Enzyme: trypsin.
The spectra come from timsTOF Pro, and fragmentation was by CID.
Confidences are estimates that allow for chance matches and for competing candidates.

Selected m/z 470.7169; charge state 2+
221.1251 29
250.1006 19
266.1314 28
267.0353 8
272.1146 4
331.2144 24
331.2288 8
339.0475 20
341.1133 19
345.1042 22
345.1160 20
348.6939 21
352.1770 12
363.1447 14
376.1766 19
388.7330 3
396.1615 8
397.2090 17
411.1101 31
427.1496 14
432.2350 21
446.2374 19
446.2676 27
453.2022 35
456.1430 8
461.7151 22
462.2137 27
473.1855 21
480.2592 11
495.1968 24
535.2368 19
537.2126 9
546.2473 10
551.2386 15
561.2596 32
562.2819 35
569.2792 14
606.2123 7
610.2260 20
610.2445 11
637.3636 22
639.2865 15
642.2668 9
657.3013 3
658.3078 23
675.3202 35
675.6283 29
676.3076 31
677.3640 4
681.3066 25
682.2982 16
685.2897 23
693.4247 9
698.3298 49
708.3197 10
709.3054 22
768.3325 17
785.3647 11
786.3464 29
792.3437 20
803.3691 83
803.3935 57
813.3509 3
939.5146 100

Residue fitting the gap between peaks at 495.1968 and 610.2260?
The observed gap, 115.0292, agrees with the residue mass of aspartate (D), 115.0269.

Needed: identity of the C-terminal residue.
Arginine (R).

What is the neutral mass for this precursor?
939.419 Da; that is (m/z − 1.00728) times 2.

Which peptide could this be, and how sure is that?
HQNDDVGR
Reliability: very likely

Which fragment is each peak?
y3 = 331.2144, NDD internal = 345.1042, a3 = 352.1770, b3-NH3 = 363.1447, y4 = 446.2374, precursor-H2O(2+) = 461.7151, b4 = 495.1968, y5 = 561.2596, b5 = 610.2260, y6-H2O = 657.3013, y7-H2O = 785.3647, y7-NH3 = 786.3464, y7 = 803.3691

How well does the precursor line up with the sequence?
theoretical_mz=470.7152; error=+3.6 ppm.